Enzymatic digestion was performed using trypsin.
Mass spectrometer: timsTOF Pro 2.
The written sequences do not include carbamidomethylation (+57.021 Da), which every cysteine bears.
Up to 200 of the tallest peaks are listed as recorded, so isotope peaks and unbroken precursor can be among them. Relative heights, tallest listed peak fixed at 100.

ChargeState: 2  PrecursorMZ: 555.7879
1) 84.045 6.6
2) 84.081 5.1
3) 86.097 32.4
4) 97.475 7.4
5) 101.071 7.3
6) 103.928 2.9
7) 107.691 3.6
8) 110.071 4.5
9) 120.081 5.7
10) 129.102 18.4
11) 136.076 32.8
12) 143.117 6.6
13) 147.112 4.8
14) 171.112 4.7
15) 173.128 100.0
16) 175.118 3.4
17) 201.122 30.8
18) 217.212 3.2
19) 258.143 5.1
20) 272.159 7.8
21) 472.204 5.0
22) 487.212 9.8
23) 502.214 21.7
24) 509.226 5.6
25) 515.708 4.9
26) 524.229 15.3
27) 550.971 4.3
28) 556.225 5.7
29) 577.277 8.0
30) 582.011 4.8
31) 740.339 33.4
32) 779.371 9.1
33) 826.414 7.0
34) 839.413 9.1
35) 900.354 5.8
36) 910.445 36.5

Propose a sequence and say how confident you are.
TVAVYSDIDK
Confidence: 99%
Could also be: none in contention

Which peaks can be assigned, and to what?
a2 173.128
y8 910.445
y6 740.339
imm. Y 136.076
imm. L/I 86.097
b2 201.122
y1-H2O 129.102
y7 839.413
y5 577.277
b3 272.159
internal-VA-CO 143.117
imm. K-NH3 84.081
y1 147.112
internal-VA 171.112

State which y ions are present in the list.
y1, y5, y6, y7 and y8.

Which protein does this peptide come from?
Uncharacterized protein (GSPATT00001876001, A0D718), residues 30 to 39; the same sequence is also encoded elsewhere (other genes: 1).

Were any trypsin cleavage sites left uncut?
No site was missed.

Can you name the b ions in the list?
b2 and b3.